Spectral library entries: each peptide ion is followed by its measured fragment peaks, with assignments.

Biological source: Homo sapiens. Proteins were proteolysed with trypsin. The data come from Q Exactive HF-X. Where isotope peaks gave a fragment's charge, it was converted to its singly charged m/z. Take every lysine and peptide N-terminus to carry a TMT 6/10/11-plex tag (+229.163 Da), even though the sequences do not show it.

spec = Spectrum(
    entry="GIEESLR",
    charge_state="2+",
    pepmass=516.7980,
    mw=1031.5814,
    ions=[(100.097, 1), (100.112, 3), (101.071, 1), (102.055, 9, "imm E"), (110.072, 14), (112.087, 8, "imm R-NH3"), (113.071, 2), (115.087, 7), (116.071, 9), (120.081, 4), (132.070, 1), (133.043, 1), (133.098, 1), (134.077, 1), (136.076, 5), (141.102, 1), (143.118, 2), (155.126, 2), (156.114, 5), (156.124, 2), (157.109, 2, "y1-H2O+"), (158.093, 21, "y1-NH3+"), (158.130, 1), (158.137, 2), (171.113, 2), (173.129, 8), (173.150, 4), (175.120, 70, "y1+"), (175.157, 2), (176.160, 3), (181.061, 1), (183.113, 1), (183.150, 1), (185.104, 1), (186.153, 5), (188.160, 6), (199.072, 3), (199.108, 1), (201.124, 5), (215.193, 3), (217.083, 1), (228.171, 1), (229.167, 1), (230.171, 60, "intact tag"), (239.096, 1), (241.082, 2), (243.135, 2), (247.197, 1), (248.181, 2), (259.093, 3), (259.198, 3, "a1+"), (271.177, 8, "y2-NH3+"), (287.196, 15, "b1+"), (301.244, 1), (310.104, 2), (313.245, 2), (328.115, 3, "internal EES-H2O"), (330.271, 1), (346.126, 2, "internal EES"), (357.226, 2, "y3-H2O+"), (358.210, 4, "y3-NH3+"), (372.282, 10, "a2+"), (375.236, 19, "y3+"), (376.277, 8), (386.261, 3), (400.277, 15, "b2+"), (416.236, 3), (484.753, 1), (486.268, 1, "y4-H2O+"), (501.325, 7, "a3+"), (504.279, 12, "y4+"), (529.320, 28, "b3+"), (630.368, 9, "a4+"), (633.322, 5, "y5+"), (658.363, 34, "b4+"), (715.385, 1), (717.401, 11, "a5+"), (727.384, 12, "b5-H2O+"), (745.396, 32, "b5+"), (803.429, 9), (812.474, 2), (830.485, 4), (857.436, 8), (860.449, 8), (874.466, 6), (875.464, 34), (877.475, 15), (878.474, 19), (900.528, 2), (973.609, 1), (1002.581, 2), (1014.579, 4), (1032.592, 100, "p+"), (1136.657, 2)]
)
Reliability: 95%

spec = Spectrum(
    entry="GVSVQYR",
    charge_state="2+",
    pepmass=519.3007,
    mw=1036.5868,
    ions=[(101.071, 28, "imm Q"), (102.055, 10), (110.072, 46), (112.087, 14, "imm R-NH3"), (113.071, 4), (115.051, 6), (115.087, 11), (116.071, 10), (120.081, 5), (132.081, 11), (136.076, 36, "imm Y"), (141.103, 6), (144.066, 6), (145.098, 4), (149.045, 4), (155.126, 4), (156.124, 5), (158.093, 30, "y1-NH3+"), (159.077, 4), (159.092, 33), (159.113, 3), (167.056, 5), (169.098, 3), (170.060, 5), (171.077, 5), (173.092, 4), (173.150, 6), (175.120, 87, "y1+"), (176.160, 3), (186.153, 6), (187.087, 11), (187.108, 3), (188.160, 8), (189.087, 7), (199.072, 10), (201.124, 5), (206.093, 7), (211.087, 3), (215.260, 5), (216.099, 4), (217.083, 8), (226.119, 4), (228.135, 9), (229.119, 6), (230.171, 95, "intact tag"), (246.125, 19), (247.109, 7), (248.182, 12), (272.176, 9), (274.119, 14), (287.195, 16, "b1+"), (295.154, 5), (299.063, 16), (299.168, 6), (312.179, 5), (313.245, 4), (321.157, 15, "y2-NH3+"), (338.183, 5, "y2+"), (344.977, 4), (358.266, 7, "a2+"), (376.277, 17), (386.261, 17, "b2+"), (388.237, 3), (409.195, 3), (426.221, 4), (431.205, 7), (432.188, 4), (445.298, 3, "a3+"), (449.215, 4, "y3-NH3+"), (455.283, 7, "b3-H2O+"), (473.293, 41, "b3+"), (473.330, 11), (497.259, 6), (497.952, 3), (498.293, 6), (513.208, 3), (544.367, 14, "a4+"), (554.351, 4, "b4-H2O+"), (572.362, 29, "b4+"), (584.292, 4), (589.389, 4), (624.287, 3), (641.314, 22), (652.343, 8, "y5+"), (672.427, 6, "a5+"), (700.422, 25, "b5+"), (751.411, 3, "y6+"), (756.341, 13), (808.434, 7), (827.380, 7), (865.452, 4), (879.470, 9), (880.469, 39), (882.481, 16), (883.479, 28), (928.426, 6), (973.518, 8), (1037.597, 100, "p+"), (1043.454, 4), (1336.718, 4)]
)
Reliability: 95%